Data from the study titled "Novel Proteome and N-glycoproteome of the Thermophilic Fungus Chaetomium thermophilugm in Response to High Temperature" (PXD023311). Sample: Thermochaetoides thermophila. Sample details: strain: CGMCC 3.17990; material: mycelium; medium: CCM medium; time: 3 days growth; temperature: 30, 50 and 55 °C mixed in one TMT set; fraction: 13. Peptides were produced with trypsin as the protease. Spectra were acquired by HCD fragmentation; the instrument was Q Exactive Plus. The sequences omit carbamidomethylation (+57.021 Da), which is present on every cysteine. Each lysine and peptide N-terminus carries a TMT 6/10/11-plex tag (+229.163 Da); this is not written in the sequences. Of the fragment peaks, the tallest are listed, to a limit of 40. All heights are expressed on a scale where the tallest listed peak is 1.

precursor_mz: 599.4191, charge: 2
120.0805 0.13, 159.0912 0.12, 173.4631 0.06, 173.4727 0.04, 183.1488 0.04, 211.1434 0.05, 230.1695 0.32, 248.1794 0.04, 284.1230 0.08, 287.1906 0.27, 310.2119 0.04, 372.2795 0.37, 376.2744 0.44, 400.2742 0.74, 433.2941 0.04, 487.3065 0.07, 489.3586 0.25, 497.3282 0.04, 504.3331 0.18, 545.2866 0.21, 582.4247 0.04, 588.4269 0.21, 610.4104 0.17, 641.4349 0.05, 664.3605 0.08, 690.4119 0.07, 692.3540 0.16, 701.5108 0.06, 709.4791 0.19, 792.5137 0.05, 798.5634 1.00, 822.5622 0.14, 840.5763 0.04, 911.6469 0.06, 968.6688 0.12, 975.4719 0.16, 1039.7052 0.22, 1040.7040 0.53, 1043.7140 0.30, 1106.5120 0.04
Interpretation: GLPIVLK
Est. probability: 99%
Mods: only the fixed ones
Chemical formula: C52[13C]8H106N10[15N]2O12
Calculated monoisotopic mass: 1196.8262 Da
Error: -2.2 ppm
Matched intensity: 61%
Backbone bonds with an ion: 6 of 6
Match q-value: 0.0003
Protein match: L-lactate dehydrogenase (cytochrome) (CTHT_0003700, G0RZP5)
Residues: 373-379
Species: Chaetomium thermophilum
Observed mass: 1196.824 Da
Fragment annotation: int(LP-CO) 183.1488, int(LP) 211.1434, cleaved tag 230.1695, b1 287.1906, int(PIV) 310.2119, a2 372.2795, y1 376.2744, b2 400.2742, y2 489.3586, b3 497.3282, y3 588.4269, b4 610.4104, y4 701.5108, b5 709.4791, y5 798.5634, b6 822.5622, y6 911.6469
Looks chimeric with: SNNFPADMWQK/3 at m/z 599.31, with y2 504.3331, b3 545.2866, y3 690.4119, b4 692.3540, b7 975.4719, b8 1106.5120